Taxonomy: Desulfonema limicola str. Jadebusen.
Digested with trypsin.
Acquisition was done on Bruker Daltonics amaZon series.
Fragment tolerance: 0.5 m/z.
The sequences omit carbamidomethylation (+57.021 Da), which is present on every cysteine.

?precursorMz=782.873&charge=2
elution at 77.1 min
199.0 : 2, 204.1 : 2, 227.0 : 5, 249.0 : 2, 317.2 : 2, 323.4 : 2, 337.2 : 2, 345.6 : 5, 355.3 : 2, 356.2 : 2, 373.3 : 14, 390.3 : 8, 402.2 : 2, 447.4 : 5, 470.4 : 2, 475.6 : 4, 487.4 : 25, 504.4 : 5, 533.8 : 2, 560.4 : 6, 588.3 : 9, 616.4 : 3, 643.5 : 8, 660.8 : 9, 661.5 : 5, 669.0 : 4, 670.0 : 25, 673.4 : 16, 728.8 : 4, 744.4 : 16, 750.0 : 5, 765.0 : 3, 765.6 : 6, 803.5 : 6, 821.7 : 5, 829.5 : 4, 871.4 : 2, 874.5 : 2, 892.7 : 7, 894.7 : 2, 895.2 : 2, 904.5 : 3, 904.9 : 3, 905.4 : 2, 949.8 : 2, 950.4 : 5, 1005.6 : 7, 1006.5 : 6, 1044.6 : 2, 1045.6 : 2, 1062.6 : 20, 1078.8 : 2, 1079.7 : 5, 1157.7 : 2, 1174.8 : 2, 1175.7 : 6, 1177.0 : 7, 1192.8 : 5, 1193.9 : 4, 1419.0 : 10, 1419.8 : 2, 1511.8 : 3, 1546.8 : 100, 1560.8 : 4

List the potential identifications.
ILYIGTCAGENPEK
Posterior probability: 99%

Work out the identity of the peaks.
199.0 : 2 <?>, 204.1 : 2 <?>, 227.0 : 5 <?>, 249.0 : 2 <?>, 317.2 : 2 <?>, 323.4 : 2 <?>, 337.2 : 2 <?>, 345.6 : 5 <?>, 355.3 : 2 <y3-H2O>, 356.2 : 2 <y3-NH3>, 373.3 : 14 <y3>, 390.3 : 8 <b3>, 402.2 : 2 <?>, 447.4 : 5 <?>, 470.4 : 2 <y4-NH3>, 475.6 : 4 <?>, 487.4 : 25 <y4>, 504.4 : 5 <?>, 533.8 : 2 <?>, 560.4 : 6 <b5>, 588.3 : 9 <y11^2+>, 616.4 : 3 <y5>, 643.5 : 8 <b6-H2O>, 660.8 : 9 <y12-H2O^2+>, 661.5 : 5 <b6>, 669.0 : 4 <?>, 670.0 : 25 <y12^2+>, 673.4 : 16 <y6>, 728.8 : 4 <?>, 744.4 : 16 <y7>, 750.0 : 5 <?>, 765.0 : 3 <?>, 765.6 : 6 <?>, 803.5 : 6 <b7-H2O>, 821.7 : 5 <?>, 829.5 : 4 <?>, 871.4 : 2 <?>, 874.5 : 2 <b8-H2O>, 892.7 : 7 <b8>, 894.7 : 2 <?>, 895.2 : 2 <?>, 904.5 : 3 <y8>, 904.9 : 3 <?>, 905.4 : 2 <?>, 949.8 : 2 <?>, 950.4 : 5 <?>, 1005.6 : 7 <y9>, 1006.5 : 6 <?>, 1044.6 : 2 <y10-H2O>, 1045.6 : 2 <?>, 1062.6 : 20 <y10>, 1078.8 : 2 <b10>, 1079.7 : 5 <?>, 1157.7 : 2 <y11-H2O>, 1174.8 : 2 <?>, 1175.7 : 6 <?>, 1177.0 : 7 <?>, 1192.8 : 5 <b11>, 1193.9 : 4 <b11 isotope>, 1419.0 : 10 <?>, 1419.8 : 2 <?>, 1511.8 : 3 <?>, 1546.8 : 100 <?>, 1560.8 : 4 <?>

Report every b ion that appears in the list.
b3, b5, b6, b8, b10 and b11.

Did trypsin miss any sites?
No, none.

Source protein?
DsrE/F-like protein domain-containing protein (dnl_49470, A0A975BC69), residues 8 to 21.

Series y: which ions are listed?
y3, y4, y5, y6, y7, y8, y9, y10, y11 and y12.